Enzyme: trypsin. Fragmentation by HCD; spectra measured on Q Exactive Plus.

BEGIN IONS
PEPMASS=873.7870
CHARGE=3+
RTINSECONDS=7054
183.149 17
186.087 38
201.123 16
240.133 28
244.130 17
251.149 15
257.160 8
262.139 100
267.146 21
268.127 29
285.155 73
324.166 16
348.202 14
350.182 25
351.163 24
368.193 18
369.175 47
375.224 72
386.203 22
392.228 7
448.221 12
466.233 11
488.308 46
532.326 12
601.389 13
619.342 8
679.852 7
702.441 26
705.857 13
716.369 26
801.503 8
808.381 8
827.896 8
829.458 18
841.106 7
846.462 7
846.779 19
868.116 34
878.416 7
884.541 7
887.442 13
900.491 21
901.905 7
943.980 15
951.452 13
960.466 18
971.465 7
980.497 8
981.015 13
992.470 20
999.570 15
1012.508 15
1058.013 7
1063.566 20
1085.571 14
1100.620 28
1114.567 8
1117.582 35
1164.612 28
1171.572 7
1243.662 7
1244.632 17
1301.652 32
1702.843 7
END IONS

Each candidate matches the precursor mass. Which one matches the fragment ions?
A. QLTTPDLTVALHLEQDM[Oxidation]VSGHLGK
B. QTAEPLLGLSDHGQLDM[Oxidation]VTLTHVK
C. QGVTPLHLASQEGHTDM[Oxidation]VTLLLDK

Option C. In terms of matched b and y ions, the counts are 0 for A, 0 for B and 17 for C.

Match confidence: very strong, 99%
Identified fragments: 186.087 is b2; 201.123 is VT internal; 244.130 is y2-H2O; 251.149 is LH internal; 257.160 is a3; 262.139 is y2; 267.146 is b3-H2O; 268.127 is b3-NH3; 285.155 is b3; 348.202 is PLH internal; 368.193 is b4-H2O; 369.175 is b4-NH3; 375.224 is y3; 386.203 is b4; 466.233 is b5-NH3; 488.308 is y4; 532.326 is PLHLA internal; 601.389 is y5; 679.852 is y12^2; 702.441 is y6; 716.369 is b7-NH3; 801.503 is y7; 827.896 is b16-NH3^2; 829.458 is b8-NH3; 868.116 is parent-NH3^3; 884.541 is y8-CH4SO; 887.442 is y16^2; 900.491 is b9-NH3; 943.980 is y17^2; 999.570 is y9-CH4SO; 1012.508 is y18^2; 1058.013 is b20-NH3^2; 1063.566 is y9; 1085.571 is y20-CH4SO^2; 1100.620 is y10-CH4SO; 1117.582 is y20^2; 1164.612 is y10; 1244.632 is b12-NH3; 1702.843 is y15